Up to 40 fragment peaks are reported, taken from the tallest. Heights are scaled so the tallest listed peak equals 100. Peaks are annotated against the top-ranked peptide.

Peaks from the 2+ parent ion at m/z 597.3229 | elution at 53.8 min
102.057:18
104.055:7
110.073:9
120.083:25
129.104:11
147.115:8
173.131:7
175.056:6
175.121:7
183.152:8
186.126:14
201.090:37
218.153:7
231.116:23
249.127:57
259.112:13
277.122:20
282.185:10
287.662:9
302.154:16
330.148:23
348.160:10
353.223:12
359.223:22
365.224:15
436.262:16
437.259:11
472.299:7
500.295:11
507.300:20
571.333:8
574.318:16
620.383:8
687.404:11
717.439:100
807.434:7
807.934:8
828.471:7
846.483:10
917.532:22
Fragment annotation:
| m/z | ion |
|---|---|
| 717.439 | y7+ |
| 249.127 | a2+ |
| 201.090 | internal AE |
| 120.083 | imm. F |
| 330.148 | b3-H2O+ |
| 359.223 | y7++ |
| 507.300 | y5+ |
| 277.122 | b2+ |
| 102.057 | a1+ |
| 436.262 | y4+ |
| 365.224 | y3+ |
| 259.112 | b2-H2O+ |
| 353.223 | internal PLAA |
| 129.104 | y1-H2O+ |
| 500.295 | internal PLAAF |
| 846.483 | y8+ |
| 282.185 | internal PLA |
| 348.160 | b3+ |
| 147.115 | y1+ |
| 571.333 | internal PLAAFA |
| 620.383 | y6+ |
| 828.471 | y8-H2O+ |
| 218.153 | y2+ |
Call: EFAEPLAAFAK (prob. 99%)
Mods: none
Formula: C57H84N12O16
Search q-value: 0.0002
Organism: Carnobacterium divergens
Observed mass: 1192.631 Da
Order taken from the database: E1-F2

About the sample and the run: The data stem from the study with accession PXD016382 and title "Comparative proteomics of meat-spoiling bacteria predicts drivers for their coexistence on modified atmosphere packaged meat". The sample: material: bacterial cells; medium: meat simulation medium; time: exponential growth phase. The proteins underwent trypsin digestion. Measured on Q Exactive HF-X (HCD).